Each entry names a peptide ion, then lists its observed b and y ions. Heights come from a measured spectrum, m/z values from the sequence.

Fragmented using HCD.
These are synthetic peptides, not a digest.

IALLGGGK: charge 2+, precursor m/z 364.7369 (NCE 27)
147.113 3 y1
185.128 61 b2
204.134 9 y2
216.134 1 y5++
261.156 13 y3
272.676 3 y6++
298.213 12 b3
308.195 1 y7++
318.177 69 y4
411.297 1 b4
431.261 56 y5
544.345 100 y6
615.382 89 y7

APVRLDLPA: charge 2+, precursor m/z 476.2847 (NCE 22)
169.097 2 b2
187.108 80 y2
300.192 4 y3
326.692 1 b6++
383.235 5 b7++
431.761 15 b8++
440.766 6 y8++
537.351 1 b5
652.378 10 b6
684.404 1 y6
765.462 100 b7
783.472 3 y7
880.525 1 y8

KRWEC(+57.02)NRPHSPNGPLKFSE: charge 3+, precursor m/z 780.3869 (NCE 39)
148.060 66 y1
235.092 49 y2
285.203 15 b2
510.256 20 y4
515.754 19 b7++
600.325 14 b4
632.809 29 b9++
676.325 32 b10++
781.873 33 b12++
810.384 100 b13++
858.910 38 b14++
915.452 32 b15++
979.500 22 b16++

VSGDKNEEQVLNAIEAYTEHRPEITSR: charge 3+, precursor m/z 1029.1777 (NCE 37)
175.119 85 y1
187.108 28 b2
244.129 36 b3
359.156 33 b4
363.199 18 y3
476.283 40 y4
498.273 58 y8++
601.294 29 b6
702.378 83 y6
730.368 62 y12++
794.889 34 y13++
851.431 27 y14++
886.950 48 y15++
943.971 90 y16++
995.538 35 y8
1000.513 100 y17++
1050.048 42 y18++
1114.077 45 y19++
1178.598 44 y20++
1225.628 21 y10
1243.120 39 y21++
1300.141 33 y22++
1493.729 22 y26++

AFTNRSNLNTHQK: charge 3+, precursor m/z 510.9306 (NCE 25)
147.113 1 y1
219.113 12 b2
257.143 1 y4++
275.171 2 y2
295.656 1 b5++
314.164 1 y5++
320.160 1 b3
370.706 2 y6++
396.193 1 b7++
412.230 2 y3
427.728 1 y7++
452.735 1 b8++
471.244 1 y8++
509.757 1 b9++
513.278 3 y4
549.294 1 y9++
590.305 1 b5
606.316 8 y10++
627.321 6 y5
628.810 1 b11++
656.839 100 y11++
692.839 2 b12++
730.374 11 y12++
740.405 1 y6
791.379 3 b7
854.448 1 y7
904.464 1 b8
1119.554 1 b10

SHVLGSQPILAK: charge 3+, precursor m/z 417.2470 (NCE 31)
147.113 23 y1
218.150 31 y2
225.098 73 b2
247.640 1 b5++
271.189 33 y5++
324.167 82 b3
331.234 55 y3
355.185 1 b7++
437.251 29 b4
444.318 19 y4
494.272 56 b5
541.371 100 y5
581.304 19 b6
709.363 5 b7

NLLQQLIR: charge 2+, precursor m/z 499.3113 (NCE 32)
175.119 15 y1
228.134 35 b2
288.203 8 y2
329.206 1 y5++
341.218 17 b3
385.748 2 y6++
401.287 9 y3
442.290 1 y7++
469.277 1 b4
529.346 28 y4
597.336 1 b5
657.404 74 y5
710.420 1 b6
770.488 100 y6
823.504 1 b7
883.572 2 y7